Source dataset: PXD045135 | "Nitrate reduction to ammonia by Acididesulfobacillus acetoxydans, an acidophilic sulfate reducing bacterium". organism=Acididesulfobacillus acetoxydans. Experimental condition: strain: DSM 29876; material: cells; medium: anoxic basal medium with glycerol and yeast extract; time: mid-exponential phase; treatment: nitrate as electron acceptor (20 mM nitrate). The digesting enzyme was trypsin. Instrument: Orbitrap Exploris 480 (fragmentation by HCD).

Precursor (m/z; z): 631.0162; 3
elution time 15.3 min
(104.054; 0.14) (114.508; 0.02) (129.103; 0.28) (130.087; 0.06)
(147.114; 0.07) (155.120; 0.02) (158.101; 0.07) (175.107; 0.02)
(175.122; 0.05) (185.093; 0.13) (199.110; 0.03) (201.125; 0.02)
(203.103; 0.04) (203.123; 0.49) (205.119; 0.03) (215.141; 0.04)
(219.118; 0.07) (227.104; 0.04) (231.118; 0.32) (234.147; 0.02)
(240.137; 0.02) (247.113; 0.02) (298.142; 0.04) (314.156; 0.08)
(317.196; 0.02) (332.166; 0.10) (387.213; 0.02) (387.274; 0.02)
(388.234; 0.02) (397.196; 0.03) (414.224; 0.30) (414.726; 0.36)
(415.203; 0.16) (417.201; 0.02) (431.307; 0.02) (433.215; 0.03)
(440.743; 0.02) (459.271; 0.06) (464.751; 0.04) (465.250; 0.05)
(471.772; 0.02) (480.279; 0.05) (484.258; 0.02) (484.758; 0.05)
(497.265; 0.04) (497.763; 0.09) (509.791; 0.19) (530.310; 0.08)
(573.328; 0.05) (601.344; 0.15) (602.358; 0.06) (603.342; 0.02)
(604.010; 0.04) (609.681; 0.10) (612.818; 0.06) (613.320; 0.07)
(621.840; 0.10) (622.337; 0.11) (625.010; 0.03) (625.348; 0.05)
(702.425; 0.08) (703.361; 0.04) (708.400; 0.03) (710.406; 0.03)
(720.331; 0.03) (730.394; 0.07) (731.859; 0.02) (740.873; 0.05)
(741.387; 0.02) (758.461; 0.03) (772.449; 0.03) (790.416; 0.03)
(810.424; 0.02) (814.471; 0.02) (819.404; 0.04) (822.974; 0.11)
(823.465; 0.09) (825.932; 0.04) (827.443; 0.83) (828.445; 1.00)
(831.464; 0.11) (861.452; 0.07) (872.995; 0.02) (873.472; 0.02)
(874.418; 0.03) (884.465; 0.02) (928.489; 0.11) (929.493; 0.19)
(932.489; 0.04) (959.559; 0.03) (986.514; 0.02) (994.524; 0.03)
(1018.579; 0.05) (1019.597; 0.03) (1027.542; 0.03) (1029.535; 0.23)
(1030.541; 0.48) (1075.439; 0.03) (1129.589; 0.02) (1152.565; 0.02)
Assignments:
  147.114 y1 +K
  431.307 y4 +KGV
  702.425 y7 +AAE
  831.464 y8 +E
  959.559 y9 +K
  480.279 y9 2+
  708.400 y13 2+
  772.449 y14 2+ +K
  822.974 y15 2+ +T
  247.113 b2 +M(+15.99)V
  720.331 b6
  819.404 b7 +V
  932.489 b8 +L
  129.103 y1-H2O
  130.087 y1-NH3
  471.772 y9-NH3 2+
  814.471 y15-NH3 2+
  621.840 b11-H2O 2+
  219.118 a2
  625.010 precursor-H2O 3+
  625.348 precursor-NH3 3+
  104.054 immonium M
  622.337 b11-H2O 2+ isotope
Candidate: M(+15.99)VTKEDVLKEAAEKGVK
Conf.: 90%
Calculated mass: 1890.0132 Da
Mass error: +7.2 ppm
Share of listed intensity explained: 17%
Bonds covered: 10 of 16
Observed mass: 1890.027 Da
Probable second peptide in the scan: MVTTPEAAAAAAR [z=2] - y1 175.122, b2 231.118, y3 317.196, b3 332.166, y4 388.234, b4 433.215, y5 459.271, y6 530.310, y8 730.394, y9 827.443